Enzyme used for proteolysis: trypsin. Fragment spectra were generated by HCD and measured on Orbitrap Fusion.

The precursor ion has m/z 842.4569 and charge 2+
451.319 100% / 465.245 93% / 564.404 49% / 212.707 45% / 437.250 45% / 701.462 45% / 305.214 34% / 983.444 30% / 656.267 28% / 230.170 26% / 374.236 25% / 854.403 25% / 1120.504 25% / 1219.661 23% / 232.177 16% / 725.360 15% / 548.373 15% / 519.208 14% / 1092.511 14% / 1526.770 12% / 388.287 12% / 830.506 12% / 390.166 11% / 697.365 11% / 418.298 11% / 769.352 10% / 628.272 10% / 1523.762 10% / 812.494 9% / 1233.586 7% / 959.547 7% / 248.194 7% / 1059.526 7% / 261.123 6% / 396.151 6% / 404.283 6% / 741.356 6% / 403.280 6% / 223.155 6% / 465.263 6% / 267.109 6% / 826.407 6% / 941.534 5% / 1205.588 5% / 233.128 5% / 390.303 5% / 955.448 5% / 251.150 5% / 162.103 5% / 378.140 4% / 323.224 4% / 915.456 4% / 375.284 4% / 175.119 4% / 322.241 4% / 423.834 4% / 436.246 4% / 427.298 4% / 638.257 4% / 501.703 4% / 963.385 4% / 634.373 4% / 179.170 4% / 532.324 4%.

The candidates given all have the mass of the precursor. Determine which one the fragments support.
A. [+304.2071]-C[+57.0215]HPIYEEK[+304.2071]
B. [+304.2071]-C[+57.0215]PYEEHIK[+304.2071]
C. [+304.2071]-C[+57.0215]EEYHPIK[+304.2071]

Choice B ([+304.2071]-C[+57.0215]PYEEHIK[+304.2071]). Number of matched b and y ions: 4 for A, 12 for B and 6 for C.

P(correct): 0.99
Peak assignments:
451.319 → y1
465.245 → b1
564.404 → y2
437.250 → a1
701.462 → y3
305.214 → cleaved tag
983.444 → b5
656.267 → internal PYEEH
854.403 → b4
1120.504 → b6
1219.661 → y7
725.360 → b3
519.208 → internal PYEE
1092.511 → a6
830.506 → y4
390.166 → internal PYE
697.365 → a3
769.352 → internal PYEEHI
812.494 → y4-H2O
1233.586 → b7
959.547 → y5
261.123 → internal PY
396.151 → internal EEH
223.155 → internal HI-CO
267.109 → internal EH
826.407 → a4
941.534 → y5-H2O
1205.588 → a7
233.128 → internal PY-CO
955.448 → a5
251.150 → internal HI
378.140 → internal EEH-H2O